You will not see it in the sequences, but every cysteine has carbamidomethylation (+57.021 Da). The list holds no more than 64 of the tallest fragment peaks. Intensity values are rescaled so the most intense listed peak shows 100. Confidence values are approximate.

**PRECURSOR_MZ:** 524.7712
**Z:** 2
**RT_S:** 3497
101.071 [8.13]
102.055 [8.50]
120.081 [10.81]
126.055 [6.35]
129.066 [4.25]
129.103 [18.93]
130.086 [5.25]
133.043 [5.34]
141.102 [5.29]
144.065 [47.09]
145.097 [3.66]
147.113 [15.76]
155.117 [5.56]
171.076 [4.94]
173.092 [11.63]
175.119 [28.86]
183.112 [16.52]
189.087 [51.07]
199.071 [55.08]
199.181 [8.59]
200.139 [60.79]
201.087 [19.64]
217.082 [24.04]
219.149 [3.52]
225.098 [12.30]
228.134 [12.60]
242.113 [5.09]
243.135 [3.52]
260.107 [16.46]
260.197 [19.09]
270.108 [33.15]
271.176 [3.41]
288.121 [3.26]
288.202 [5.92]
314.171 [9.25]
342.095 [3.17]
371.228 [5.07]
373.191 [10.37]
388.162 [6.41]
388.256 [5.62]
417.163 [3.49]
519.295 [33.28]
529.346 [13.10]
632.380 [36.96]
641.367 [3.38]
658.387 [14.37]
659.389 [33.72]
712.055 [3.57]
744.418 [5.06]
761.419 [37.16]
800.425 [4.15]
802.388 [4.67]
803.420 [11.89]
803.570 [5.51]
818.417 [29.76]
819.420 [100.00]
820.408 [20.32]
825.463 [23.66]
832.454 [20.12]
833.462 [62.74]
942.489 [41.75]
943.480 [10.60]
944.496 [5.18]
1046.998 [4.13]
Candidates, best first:
1. DTAELMQLK (very high)
Mods: none | Backbone bonds with an ion: 7 of 8 | Protein: Dynein axonemal heavy chain 7 (Dhc36C, A0A6H2EJG3) | Residues: 592-600 | Measured neutral mass: 1047.528 Da
Matched peaks: b2-H2O at 199.071; a2 at 189.087; y6 at 761.419; y5 at 632.380; y4 at 519.295; b3-H2O at 270.108; b2 at 217.082; y7 at 832.454; y2 at 260.197; y1-H2O at 129.103; y1 at 147.113; int. LMQ at 373.191; int. AEL at 314.171; E immonium at 102.055; Q immonium at 101.071; y3 at 388.256; y1-NH3 at 130.086; y3-NH3 at 371.228; b4 at 417.163; b3 at 288.121
Probable co-eluting peptide: NLCEQLLR (2+), giving y1 at 175.119; b2 at 228.134; y2 at 288.202; b3 at 388.162; y4 at 529.346; y5 at 658.387; y6 at 818.417

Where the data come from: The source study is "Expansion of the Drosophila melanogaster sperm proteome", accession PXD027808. The sample was taken from Drosophila melanogaster. Sample conditions: strain: w1118; material: sperm from seminal vesicles; time: 7 days old; medium: cornmeal medium. Proteins were cut into peptides with trypsin. Instrument of acquisition: Q Exactive.